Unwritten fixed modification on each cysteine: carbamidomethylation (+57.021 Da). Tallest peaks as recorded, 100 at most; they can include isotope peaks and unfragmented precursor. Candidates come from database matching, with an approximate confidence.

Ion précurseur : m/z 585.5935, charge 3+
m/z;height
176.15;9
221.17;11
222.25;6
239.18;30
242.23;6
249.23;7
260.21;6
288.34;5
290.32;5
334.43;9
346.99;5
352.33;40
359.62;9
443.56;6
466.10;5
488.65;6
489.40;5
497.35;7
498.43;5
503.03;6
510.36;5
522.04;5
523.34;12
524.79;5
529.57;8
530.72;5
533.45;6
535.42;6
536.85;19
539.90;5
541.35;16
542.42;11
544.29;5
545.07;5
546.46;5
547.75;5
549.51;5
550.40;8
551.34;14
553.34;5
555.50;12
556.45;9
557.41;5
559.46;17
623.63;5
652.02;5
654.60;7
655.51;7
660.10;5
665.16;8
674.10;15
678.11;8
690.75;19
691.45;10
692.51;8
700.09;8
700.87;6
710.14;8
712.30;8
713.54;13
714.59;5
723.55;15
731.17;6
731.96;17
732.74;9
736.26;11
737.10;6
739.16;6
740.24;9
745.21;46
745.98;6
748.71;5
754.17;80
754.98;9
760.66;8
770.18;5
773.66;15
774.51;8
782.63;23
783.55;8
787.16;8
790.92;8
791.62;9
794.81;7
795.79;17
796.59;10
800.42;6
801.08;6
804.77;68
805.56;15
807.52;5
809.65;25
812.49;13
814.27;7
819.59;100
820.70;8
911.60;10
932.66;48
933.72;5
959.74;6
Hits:
1. FTCTVTHTDLPSPLK with a calcium ion in place of two protons (+37.947 Da); the site is not settled [highly likely, 90%]
Matched peaks:
754.17,y13²⁺
804.77,b14²⁺ or y14²⁺
536.85,y14³⁺
690.75,b12-H2O²⁺
541.35,y5
674.10,y12²⁺
551.34,b9²⁺
523.34,y9²⁺ or y5-H2O
221.17,a2
249.23,b2
260.21,y2
807.52,y7

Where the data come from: The sample was prepared from Homo sapiens. Proteolysis was carried out with trypsin. The peptide ions were fragmented by CID; the mass spectrometer was LTQ Orbitrap. Fragment tolerance: 0.5 m/z.